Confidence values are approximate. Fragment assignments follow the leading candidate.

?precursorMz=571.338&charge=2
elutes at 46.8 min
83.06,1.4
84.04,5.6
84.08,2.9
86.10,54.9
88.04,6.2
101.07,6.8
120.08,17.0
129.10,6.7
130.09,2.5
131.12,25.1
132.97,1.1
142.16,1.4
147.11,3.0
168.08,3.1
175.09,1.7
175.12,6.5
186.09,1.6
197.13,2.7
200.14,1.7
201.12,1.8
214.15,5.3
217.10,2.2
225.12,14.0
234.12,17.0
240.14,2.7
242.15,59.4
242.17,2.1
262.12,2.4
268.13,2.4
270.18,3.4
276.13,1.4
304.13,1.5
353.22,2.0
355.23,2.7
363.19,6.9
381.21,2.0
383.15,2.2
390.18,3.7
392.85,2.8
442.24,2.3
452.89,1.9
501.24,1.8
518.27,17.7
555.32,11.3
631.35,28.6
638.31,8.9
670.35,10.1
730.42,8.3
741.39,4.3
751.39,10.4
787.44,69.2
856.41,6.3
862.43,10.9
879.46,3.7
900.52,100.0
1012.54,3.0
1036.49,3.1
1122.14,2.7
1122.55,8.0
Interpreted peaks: y1 at 175.12; y4 at 518.27; y5 at 631.35; y6 at 730.42; y7 at 787.44; y8 at 900.52; b2 at 242.15; b3 at 355.23; y4-NH3 at 501.24; b2-NH3 at 225.12; a2 at 214.15; internal LS at 201.12; internal LGV at 270.18; Q-NH3 immonium at 84.04; L/I immonium at 86.10; Q immonium at 101.07
Rank 1: LQLGVLSQQR
How sure: 99%
Modifications: none; Chemical formula: C49H88N16O15; Theoretical neutral mass: 1140.6615 Da; Bonds covered: 6 of 9; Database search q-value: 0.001; Neutral mass: 1140.661 Da; Residues whose order the peaks leave open: L1-Q2, S7-Q9

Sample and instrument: The sample was taken from Paramecium tetraurelia. Cleaved with trypsin. MS instrument: timsTOF Pro 2.